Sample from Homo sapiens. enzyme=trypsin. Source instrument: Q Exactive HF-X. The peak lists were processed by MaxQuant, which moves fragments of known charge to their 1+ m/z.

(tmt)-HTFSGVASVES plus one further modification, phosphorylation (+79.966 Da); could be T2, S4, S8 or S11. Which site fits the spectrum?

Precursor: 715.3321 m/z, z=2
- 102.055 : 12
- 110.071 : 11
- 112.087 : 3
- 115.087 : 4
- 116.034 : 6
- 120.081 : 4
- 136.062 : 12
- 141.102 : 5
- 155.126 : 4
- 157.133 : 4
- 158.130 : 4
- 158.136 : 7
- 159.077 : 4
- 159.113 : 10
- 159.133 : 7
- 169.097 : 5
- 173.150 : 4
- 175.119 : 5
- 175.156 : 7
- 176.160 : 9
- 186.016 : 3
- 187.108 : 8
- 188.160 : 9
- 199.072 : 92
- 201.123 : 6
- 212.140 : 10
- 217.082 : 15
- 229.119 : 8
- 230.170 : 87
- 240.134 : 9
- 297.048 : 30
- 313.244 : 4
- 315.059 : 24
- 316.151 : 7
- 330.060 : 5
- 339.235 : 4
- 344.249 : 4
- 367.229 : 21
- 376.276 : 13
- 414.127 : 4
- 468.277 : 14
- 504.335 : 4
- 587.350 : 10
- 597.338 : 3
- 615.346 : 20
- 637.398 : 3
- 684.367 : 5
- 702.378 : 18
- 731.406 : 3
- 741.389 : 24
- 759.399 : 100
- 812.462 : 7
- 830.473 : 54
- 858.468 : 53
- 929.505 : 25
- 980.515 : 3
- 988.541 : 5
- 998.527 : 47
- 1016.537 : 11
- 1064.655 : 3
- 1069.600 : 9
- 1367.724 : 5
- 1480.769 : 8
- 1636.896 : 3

(tmt)-HTFSGVASVES(ph), modified at S11. The assignment to S11 agrees with y2+ at 315.059, y3+ at 414.127 and b8+ at 1016.537, while the assignment to S8 does not. Ion(s) b5+ at 759.399, b6+ at 858.468 and b7+ at 929.505: match for S11, no match for S4. Checked against b5+ at 759.399, b6+ at 858.468 and b7+ at 929.505: S11 fits, no fit for T2.

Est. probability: 0.99
Fragment matches: y1+ +S(ph) at 186.016; y2+ +E at 315.059; y3+ +V at 414.127; b1+ +(tmt)-H at 367.229; b2+ +T at 468.277; b3+ +F at 615.346; b4+ +S at 702.378; b5+ +G at 759.399; b6+ +V at 858.468; b7+ +A at 929.505; b8+ +S at 1016.537; y2-H3PO4+ at 217.082; y2-H2O+ at 297.048; y3-H3PO4+ at 316.151; b3-H2O+ at 597.338; b4-H2O+ at 684.367; b5-H2O+ at 741.389; b8-H2O+ at 998.527; a1+ at 339.235; a3+ at 587.350; a5+ at 731.406; a6+ at 830.473; a8+ at 988.541; AS internal at 159.077; SV-CO internal at 159.113; SV-H2O internal at 169.097; SV internal at 187.108; VE-CO internal at 201.123; VE internal at 229.119; imm. E at 102.055; imm. H at 110.071; imm. F at 120.081; tag ion at 230.170